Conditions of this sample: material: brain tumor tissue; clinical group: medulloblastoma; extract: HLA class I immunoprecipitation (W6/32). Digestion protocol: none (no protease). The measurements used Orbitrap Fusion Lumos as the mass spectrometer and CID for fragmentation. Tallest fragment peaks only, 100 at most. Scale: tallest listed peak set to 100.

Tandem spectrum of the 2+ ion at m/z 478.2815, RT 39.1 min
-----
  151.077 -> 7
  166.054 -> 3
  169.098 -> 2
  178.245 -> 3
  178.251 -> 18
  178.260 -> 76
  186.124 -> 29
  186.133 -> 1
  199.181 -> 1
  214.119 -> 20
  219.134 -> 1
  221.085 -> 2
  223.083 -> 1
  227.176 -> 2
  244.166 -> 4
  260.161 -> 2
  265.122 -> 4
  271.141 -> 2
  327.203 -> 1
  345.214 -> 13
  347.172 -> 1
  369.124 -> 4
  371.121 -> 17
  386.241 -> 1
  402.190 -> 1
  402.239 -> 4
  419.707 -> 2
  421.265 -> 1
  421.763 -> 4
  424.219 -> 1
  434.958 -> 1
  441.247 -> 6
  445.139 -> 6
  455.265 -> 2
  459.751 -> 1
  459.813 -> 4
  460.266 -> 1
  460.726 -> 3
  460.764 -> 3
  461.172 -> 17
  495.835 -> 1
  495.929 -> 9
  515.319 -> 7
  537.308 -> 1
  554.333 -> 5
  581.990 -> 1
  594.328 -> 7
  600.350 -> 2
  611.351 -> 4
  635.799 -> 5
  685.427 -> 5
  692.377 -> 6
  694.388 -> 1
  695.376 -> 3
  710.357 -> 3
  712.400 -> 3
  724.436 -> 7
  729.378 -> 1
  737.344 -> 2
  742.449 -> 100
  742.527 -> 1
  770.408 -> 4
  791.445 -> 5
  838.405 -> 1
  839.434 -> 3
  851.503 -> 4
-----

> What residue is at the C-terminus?
K = lysine.

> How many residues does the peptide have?
10 residues in total.

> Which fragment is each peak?
a2 186.124
int LI-CO 199.181
b2 214.119
int LI 227.176
y2 244.166
b3 271.141
y3-H2O 327.203
y3 345.214
y4 402.239
y9++ 421.265
b5-NH3 424.219
b5 441.247
y5 515.319
b6-NH3 537.308
b6 554.333
b7-NH3 594.328
b7 611.351
y7 685.427
b8-H2O 694.388
b8-NH3 695.376
b8 712.400
y8-H2O 724.436
y8 742.449
b9-H2O 791.445

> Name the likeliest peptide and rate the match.
NVGGLIGTPK (99%)

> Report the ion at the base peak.
m/z 742.449 is due to y8, that is, the last 8 residues (GGLIGTPK), charge 1+.

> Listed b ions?
b2, b3, b5, b6, b7 and b8.

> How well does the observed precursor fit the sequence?
theoretical_mz=478.2822; error=-1.4 ppm.